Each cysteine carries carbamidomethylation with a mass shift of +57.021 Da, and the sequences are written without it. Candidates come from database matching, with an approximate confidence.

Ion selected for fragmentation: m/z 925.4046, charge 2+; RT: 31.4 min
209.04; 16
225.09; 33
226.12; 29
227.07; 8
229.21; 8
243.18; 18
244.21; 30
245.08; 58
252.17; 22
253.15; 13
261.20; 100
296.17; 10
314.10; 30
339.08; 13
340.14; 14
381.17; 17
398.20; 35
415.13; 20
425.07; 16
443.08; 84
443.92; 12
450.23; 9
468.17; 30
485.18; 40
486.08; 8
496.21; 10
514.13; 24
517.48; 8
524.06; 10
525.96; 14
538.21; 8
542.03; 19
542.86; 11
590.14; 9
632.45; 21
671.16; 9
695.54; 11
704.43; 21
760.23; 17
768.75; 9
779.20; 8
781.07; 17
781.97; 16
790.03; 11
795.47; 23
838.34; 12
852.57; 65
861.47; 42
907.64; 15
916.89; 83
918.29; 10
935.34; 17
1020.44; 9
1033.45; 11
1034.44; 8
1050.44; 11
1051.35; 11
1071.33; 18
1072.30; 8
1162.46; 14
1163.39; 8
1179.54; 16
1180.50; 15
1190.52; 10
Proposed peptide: (-17.03)-QSDEVEEDRFFSHNK
Confidence: secure
Alternative assignments: none found
PTMs: cyclisation to pyroglutamate on the N-terminus
Precursor error: +1.7 ppm
Intensity explained: 55%
Bonds covered: 11 of 14
Source protein: Alkaline phosphatase D (phoD, P42251)
Matched peaks:
ion	m/z
y2-18	243.18
y2	261.20
b3	314.10
y3-17	381.17
y3	398.20
a4	415.13
b4-18	425.07
b4	443.08
b4 iso1	443.92
y4-17 or y7^2	468.17
y4	485.18
y4 iso1	486.08
a5	514.13
y8-17^2	517.48
b5-18	524.06
y8^2	525.96
b5	542.03
b6	671.16
y11^2	704.43
y6	779.20
b13^2	795.47
b14^2	852.57
y7	935.34
y8-17	1033.45
y8-17 iso1	1034.44
y8	1050.44
b9	1071.33
b9 iso1	1072.30
y9-17	1162.46
y9-17 iso1	1163.39
y9	1179.54
y9 iso1	1180.50

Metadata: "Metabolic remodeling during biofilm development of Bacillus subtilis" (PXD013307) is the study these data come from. Sample from Bacillus subtilis subsp. subtilis NCIB 3610 = ATCC 6051 = DSM 10. Digestion was done with trypsin. Fragmentation method: HCD. Fragment m/z values are accurate only to about 0.5.